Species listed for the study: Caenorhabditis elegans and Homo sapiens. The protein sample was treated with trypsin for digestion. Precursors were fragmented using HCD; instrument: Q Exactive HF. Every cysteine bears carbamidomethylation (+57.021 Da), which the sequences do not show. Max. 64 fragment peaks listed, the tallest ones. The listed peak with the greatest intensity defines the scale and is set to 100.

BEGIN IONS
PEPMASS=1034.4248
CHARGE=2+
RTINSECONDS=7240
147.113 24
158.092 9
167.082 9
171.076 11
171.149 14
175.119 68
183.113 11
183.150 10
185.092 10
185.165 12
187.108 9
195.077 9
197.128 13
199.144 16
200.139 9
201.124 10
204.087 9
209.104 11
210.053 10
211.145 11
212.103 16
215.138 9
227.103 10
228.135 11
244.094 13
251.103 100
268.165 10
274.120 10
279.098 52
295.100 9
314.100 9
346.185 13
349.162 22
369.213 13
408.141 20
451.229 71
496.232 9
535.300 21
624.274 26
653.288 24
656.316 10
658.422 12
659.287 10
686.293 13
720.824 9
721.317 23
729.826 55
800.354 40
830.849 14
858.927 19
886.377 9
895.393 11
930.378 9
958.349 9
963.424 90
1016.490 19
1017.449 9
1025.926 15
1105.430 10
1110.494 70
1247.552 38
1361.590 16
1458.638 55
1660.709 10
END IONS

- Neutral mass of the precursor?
  Applying (m/z − 1.00728) × 2 yields 2066.835 Da.

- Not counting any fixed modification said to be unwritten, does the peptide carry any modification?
  No, none.

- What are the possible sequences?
  DYESDPNHFYFSDFER (confidence 99%)

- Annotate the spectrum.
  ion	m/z
y1	175.119
y3	451.229
y5	653.288
y6	800.354
y7	963.424
y8	1110.494
y9	1247.552
y9(2+)	624.274
y10	1361.590
y11	1458.638
y11(2+)	729.826
y13	1660.709
y13(2+)	830.849
b2	279.098
b3	408.141
b8	958.349
b9	1105.430
y1-17	158.092
y11-18(2+)	720.824
y11-17(2+)	721.317
y14-18(2+)	886.377
a2	251.103
precursor-17(2+)	1025.926
internal PN	212.103
internal PNH	349.162
internal PNHF	496.232

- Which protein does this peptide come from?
  Extracellular serine/threonine protein kinase CeFam20 (famk-1, Q9XTW2, Caenorhabditis elegans), residues 199 to 214.

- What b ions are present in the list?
  b2, b3, b8 and b9.

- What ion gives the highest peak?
  What appears at m/z 251.103 is a2, namely the first 2 residues (DY), charge 1+, minus CO.